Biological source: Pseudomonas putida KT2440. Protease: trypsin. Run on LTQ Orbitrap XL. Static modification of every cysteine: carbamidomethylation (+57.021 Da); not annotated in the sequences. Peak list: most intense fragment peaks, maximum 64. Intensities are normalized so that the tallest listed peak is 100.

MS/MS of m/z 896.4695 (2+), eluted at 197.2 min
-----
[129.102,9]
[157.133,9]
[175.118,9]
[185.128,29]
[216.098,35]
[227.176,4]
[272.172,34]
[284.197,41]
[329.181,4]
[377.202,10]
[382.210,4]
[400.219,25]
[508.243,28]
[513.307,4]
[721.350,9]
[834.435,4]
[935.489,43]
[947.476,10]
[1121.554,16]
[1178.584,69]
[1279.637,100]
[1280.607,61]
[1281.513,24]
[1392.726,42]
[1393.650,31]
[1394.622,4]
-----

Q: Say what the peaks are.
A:
129.102	y1-H2O
157.133	a2
185.128	b2
216.098	int SQ
329.181	int SQL
377.202	y3
382.210	b4-H2O
400.219	b4
508.243	y4
513.307	b5
721.350	y6
834.435	y7
935.489	y8
1121.554	y9
1178.584	y10
1279.637	y11
1392.726	y12

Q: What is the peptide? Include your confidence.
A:
- LASQLTGWTLNVMTEK, probability 0.99

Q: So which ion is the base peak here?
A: m/z 1279.637 = y11; the last 11 residues (TGWTLNVMTEK), charge 1+.

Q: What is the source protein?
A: Transcription termination/antitermination protein NusA (nusA, Q88DV6), residues 329 to 344.

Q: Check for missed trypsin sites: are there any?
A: Zero missed sites.

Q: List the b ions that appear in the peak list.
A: b2, b4 and b5.